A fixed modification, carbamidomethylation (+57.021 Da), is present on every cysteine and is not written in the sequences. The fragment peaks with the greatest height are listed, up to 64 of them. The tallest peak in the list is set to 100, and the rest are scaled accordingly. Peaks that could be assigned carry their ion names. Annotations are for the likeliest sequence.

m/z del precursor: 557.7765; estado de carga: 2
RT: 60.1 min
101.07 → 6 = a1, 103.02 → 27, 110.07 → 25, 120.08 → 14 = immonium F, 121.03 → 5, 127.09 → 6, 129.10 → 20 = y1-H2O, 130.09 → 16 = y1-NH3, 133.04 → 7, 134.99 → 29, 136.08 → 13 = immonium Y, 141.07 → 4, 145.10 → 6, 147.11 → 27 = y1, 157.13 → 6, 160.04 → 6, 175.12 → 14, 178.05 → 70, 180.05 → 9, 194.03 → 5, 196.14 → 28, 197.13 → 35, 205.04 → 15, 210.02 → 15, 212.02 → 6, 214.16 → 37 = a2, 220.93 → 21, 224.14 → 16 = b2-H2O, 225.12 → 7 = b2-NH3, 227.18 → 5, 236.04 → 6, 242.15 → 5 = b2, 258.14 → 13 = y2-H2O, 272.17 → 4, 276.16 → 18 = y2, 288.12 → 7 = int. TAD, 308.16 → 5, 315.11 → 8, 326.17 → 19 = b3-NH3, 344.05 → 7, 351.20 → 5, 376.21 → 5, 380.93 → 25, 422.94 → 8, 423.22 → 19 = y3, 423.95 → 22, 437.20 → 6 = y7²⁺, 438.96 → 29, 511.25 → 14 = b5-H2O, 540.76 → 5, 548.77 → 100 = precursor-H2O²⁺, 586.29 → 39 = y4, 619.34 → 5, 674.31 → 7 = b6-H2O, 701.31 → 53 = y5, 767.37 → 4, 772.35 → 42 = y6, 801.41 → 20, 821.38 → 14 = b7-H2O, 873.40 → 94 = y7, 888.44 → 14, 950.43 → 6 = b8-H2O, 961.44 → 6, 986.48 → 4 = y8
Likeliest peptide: QLTADYFEK (99%)
Modified residues: none
Explained intensity: 54%
From protein: AP-4 complex subunit beta-1 (AP4B1, Q9Y6B7)
Location: 625-633
Organism: Homo sapiens
Order not shown by the fragments: none

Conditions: Origin (species): Homo sapiens. The sample: strain: U2OS; material: cells; method: Q Exactive HF. The digest was prepared with trypsin. Note that fragmentation was by HCD.